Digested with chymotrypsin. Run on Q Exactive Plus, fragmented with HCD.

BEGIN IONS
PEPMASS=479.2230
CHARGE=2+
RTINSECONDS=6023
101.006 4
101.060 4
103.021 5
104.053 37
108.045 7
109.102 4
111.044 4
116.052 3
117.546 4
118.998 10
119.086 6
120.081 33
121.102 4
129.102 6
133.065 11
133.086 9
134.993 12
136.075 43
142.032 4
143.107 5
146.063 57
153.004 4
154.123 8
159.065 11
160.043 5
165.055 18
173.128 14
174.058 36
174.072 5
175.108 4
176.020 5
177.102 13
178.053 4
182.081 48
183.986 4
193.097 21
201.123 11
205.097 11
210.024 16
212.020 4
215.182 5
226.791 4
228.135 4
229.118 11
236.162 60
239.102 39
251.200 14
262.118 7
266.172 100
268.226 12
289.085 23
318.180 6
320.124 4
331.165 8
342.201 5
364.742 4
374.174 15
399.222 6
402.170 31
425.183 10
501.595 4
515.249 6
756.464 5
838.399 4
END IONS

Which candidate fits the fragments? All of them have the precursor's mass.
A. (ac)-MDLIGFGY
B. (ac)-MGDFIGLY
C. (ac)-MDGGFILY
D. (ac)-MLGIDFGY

Option A, (ac)-MDLIGFGY. The counts of b and y ions that match are 6 for A, 2 for B, 3 for C and 3 for D.

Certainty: very strong
Peak assignments: y1 182.081; y2 239.102; b1 174.058; b2 289.085; b3 402.170; b4 515.249; y4-H2O 425.183; a1 146.063; a3 374.174; int. GF-CO 177.102; int. DL-CO 201.123; int. GF 205.097; int. DL 229.118; int. GFG 262.118; int. IGF 318.180; int. DLI 342.201; int. DLIG 399.222; Imm-M 104.053; Imm-F 120.081; Imm-Y 136.075